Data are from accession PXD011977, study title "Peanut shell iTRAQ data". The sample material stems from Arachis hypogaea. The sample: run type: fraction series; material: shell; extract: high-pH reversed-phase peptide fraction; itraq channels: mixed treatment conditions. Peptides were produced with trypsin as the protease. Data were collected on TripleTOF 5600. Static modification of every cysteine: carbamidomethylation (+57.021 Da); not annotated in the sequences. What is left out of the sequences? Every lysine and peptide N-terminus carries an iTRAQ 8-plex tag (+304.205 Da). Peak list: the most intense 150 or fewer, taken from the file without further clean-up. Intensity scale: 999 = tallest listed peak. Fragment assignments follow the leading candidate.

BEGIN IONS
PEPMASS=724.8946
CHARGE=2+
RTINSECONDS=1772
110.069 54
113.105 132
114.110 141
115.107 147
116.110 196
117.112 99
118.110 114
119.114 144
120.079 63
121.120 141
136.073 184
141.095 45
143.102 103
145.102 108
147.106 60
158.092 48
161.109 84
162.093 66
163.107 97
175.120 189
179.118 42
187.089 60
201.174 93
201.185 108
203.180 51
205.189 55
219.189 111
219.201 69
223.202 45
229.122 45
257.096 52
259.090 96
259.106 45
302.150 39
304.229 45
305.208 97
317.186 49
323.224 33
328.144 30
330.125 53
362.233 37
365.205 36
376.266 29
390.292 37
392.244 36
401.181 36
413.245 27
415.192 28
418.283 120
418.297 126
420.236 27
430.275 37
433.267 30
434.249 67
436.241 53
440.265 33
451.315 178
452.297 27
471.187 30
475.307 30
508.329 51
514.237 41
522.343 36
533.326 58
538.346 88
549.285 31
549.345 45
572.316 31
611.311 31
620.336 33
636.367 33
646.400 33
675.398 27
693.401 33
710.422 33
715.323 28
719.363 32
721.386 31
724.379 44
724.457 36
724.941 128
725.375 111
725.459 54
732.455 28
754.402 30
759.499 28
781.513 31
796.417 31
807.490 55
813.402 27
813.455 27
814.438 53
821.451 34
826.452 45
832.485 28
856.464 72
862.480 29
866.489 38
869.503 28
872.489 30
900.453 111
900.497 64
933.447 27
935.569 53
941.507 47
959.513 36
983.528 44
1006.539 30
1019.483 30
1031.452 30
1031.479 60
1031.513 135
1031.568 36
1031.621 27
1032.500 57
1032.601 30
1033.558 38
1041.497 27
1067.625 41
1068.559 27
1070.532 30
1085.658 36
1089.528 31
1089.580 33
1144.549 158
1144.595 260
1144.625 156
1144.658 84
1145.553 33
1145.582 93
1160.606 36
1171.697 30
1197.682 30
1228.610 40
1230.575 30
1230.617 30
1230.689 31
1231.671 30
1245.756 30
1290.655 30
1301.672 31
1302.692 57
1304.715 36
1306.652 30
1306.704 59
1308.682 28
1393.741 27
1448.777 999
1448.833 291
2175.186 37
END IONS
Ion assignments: y1 +R at 175.120; y4 +LAA at 430.275; y8 at 900.453; y9 +M at 1031.513; b1 +L at 418.297; b2 +M at 549.345; b3 +S at 636.367; b4 +G at 693.401; b5 +Y at 856.464; y1-NH3 at 158.092; y4-NH3 at 413.245; y7-NH3 at 796.417; imm(Y) at 136.073; reporter ion at 113.105; reporter ion at 114.110; reporter ion at 115.107; reporter ion at 116.110; reporter ion at 117.112; reporter ion at 118.110; reporter ion at 119.114; reporter ion at 121.120
Best match: LMSGYYLAAR
Confidence: strong
Mods: only the fixed ones
Chemical formula: C59[13C]7H105N16[15N]O17S
Monoisotopic mass: 1447.7800 Da
Mass error: -3.7 ppm
Matched intensity: 22%
Backbone bonds with an ion: 7 of 9
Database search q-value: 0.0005
Neutral mass: 1447.775 Da
Order taken from the database: L7-A9